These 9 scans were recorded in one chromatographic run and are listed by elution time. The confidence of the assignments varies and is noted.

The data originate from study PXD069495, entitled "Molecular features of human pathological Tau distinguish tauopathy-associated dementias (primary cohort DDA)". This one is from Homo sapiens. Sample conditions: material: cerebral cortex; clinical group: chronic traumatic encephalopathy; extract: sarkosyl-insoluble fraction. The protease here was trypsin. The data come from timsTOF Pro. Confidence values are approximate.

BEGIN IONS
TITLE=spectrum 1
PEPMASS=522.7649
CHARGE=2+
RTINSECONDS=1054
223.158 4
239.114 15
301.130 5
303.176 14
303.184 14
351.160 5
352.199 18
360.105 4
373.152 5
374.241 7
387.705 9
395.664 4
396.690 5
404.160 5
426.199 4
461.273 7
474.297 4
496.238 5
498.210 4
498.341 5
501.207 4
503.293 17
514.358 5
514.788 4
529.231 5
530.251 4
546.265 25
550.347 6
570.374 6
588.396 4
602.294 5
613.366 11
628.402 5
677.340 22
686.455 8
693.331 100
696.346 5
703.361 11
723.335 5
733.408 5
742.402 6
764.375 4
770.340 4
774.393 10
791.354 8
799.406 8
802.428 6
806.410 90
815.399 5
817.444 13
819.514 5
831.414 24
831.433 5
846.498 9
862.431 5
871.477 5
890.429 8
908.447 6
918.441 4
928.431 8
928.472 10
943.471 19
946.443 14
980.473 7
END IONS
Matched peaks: y3 303.18; y6 546.27; y7 693.33; y8 806.41; y9 943.47; b2 239.11; b3 352.20; y6-NH3 529.23
Top hit: THIFGADGAR (confidence 85%); or another sequence or form (confidence 15%)

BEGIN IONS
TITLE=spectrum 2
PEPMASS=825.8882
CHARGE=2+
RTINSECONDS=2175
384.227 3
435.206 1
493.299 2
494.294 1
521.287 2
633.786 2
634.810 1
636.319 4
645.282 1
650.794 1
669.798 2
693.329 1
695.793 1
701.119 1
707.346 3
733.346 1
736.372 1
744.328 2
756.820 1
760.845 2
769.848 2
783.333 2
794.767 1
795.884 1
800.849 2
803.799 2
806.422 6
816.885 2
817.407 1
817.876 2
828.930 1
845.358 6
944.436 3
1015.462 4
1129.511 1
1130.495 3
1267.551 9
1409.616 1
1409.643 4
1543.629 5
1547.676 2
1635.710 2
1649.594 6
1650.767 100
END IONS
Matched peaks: nothing assigned
Top hit: unknown

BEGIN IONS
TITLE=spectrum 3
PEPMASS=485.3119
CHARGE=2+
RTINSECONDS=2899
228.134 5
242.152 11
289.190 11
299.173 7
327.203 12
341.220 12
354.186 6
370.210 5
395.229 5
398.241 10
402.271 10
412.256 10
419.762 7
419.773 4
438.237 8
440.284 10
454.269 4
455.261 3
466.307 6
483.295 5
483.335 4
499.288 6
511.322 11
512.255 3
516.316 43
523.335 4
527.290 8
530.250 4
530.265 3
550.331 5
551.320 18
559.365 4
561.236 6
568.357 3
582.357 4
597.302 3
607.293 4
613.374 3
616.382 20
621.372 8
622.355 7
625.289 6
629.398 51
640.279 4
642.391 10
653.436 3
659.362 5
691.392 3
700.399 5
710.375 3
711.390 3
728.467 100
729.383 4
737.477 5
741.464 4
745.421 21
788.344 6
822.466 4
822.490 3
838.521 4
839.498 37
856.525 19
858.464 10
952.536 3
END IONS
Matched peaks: y3 289.19; y4 402.27; y5 516.32; y6 629.40; y7 728.47; y8 856.53; b2 242.15; b3 341.22; y5-NH3 499.29; y8-NH3 839.50; b5-H2O 550.33; b5-NH3 551.32; internal-QV 228.13; internal-NLA 299.17; internal-VIN 327.20; internal-NLAA 370.21; internal-INLA 412.26; internal-VINL 440.28; internal-QVIN 455.26
Top hit: LQVINLAAK (confidence 98%)

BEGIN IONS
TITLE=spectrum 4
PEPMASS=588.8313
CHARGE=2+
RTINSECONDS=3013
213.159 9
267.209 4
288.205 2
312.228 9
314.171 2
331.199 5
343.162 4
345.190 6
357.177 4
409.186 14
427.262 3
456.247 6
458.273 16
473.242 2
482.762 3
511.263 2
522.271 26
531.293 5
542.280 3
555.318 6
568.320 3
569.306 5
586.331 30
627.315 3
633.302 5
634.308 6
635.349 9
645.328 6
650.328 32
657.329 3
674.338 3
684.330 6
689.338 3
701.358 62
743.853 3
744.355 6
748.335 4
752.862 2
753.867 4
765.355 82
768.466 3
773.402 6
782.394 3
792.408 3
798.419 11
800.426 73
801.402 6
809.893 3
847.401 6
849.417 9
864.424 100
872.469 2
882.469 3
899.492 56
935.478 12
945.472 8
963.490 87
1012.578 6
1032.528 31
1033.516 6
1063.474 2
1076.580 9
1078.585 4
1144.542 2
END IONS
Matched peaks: y3 409.19; y4 522.27; y5 650.33; y6 765.36; y7 864.42; y8 963.49; y9 1076.58; b2 213.16; b3 312.23; y3-CH4SO 345.19; y4-CH4SO 458.27; y5-CH4SO 586.33; y5-NH3 633.30; y6-CH4SO 701.36; y6-NH3 748.34; y7-CH4SO 800.43; y7-NH3 847.40; y8-CH4SO 899.49; y8-H2O^2+ 473.24; y9-CH4SO 1012.58; internal-VVD 314.17; internal-VDQ 343.16; internal-DQL 357.18; internal-VDQL 456.25; y5-NH3 M+1 634.31
Top hit: VLVVDQLSM(+15.99)R picked at isotope +1 (confidence 90%)

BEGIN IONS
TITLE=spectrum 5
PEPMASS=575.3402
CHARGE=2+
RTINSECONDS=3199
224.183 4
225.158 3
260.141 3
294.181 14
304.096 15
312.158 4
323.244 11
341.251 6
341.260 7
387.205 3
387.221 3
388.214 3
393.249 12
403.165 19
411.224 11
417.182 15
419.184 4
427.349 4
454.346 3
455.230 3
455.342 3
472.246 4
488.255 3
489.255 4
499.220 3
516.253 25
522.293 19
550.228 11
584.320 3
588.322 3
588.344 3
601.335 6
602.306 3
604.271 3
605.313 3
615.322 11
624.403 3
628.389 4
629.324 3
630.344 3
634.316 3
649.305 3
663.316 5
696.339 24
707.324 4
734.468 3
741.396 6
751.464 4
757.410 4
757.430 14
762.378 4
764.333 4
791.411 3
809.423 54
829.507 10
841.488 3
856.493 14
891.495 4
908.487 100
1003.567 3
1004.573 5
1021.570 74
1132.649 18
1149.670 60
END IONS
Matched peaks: nothing assigned
Top hit: unidentified

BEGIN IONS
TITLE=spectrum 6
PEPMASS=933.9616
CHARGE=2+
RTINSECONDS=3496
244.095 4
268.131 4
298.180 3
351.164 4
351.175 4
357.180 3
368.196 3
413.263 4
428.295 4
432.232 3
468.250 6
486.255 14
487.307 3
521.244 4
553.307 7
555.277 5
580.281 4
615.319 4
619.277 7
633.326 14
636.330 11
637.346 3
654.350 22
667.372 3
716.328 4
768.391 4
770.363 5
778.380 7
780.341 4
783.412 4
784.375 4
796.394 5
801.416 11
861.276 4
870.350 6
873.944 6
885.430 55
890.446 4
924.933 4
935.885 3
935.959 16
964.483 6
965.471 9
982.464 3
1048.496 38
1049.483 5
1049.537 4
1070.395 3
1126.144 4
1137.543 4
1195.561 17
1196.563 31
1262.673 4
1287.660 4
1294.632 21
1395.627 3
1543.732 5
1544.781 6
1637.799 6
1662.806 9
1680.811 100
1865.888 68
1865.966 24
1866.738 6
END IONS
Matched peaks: nothing assigned
Top hit: unassigned

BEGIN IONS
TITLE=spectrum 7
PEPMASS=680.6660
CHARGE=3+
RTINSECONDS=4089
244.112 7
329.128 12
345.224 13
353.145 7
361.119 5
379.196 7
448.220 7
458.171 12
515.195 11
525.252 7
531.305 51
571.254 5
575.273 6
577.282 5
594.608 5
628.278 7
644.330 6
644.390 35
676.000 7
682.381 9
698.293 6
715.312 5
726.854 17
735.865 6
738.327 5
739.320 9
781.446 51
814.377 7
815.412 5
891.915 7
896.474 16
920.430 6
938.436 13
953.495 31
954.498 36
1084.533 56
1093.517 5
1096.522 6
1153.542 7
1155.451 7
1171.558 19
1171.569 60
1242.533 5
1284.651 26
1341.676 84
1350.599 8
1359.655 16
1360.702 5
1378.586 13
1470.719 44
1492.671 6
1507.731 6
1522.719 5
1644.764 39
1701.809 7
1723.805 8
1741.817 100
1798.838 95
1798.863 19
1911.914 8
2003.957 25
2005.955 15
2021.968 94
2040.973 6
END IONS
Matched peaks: nothing assigned
Top hit: no peptide assigned

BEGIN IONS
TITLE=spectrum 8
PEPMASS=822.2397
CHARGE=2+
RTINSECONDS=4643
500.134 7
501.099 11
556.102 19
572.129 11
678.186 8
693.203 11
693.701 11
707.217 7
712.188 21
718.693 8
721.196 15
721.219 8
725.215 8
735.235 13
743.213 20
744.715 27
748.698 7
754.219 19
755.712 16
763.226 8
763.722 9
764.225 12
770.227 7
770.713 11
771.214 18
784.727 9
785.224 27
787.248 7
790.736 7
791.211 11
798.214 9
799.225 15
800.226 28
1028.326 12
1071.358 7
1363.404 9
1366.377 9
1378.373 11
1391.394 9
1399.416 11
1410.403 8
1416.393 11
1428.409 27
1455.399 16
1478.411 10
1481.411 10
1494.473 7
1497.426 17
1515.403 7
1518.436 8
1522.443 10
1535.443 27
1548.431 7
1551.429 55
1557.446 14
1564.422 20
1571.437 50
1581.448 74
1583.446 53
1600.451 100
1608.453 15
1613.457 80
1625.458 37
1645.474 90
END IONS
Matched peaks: nothing assigned
Top hit: unassigned

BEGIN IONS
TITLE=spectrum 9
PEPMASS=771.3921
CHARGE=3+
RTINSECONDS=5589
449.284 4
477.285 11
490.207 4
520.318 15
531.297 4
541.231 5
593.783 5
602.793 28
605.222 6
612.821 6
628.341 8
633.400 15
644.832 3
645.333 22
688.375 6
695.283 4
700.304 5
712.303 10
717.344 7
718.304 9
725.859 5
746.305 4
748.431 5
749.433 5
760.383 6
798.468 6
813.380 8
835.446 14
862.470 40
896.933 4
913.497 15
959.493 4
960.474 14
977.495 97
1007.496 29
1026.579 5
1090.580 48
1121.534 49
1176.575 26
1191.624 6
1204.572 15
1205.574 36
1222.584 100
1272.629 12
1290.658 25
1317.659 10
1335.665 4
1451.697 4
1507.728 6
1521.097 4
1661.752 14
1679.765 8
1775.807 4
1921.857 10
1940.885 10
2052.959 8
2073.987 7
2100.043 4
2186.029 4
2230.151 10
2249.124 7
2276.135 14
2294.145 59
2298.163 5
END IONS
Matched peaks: nothing assigned
Top hit: none found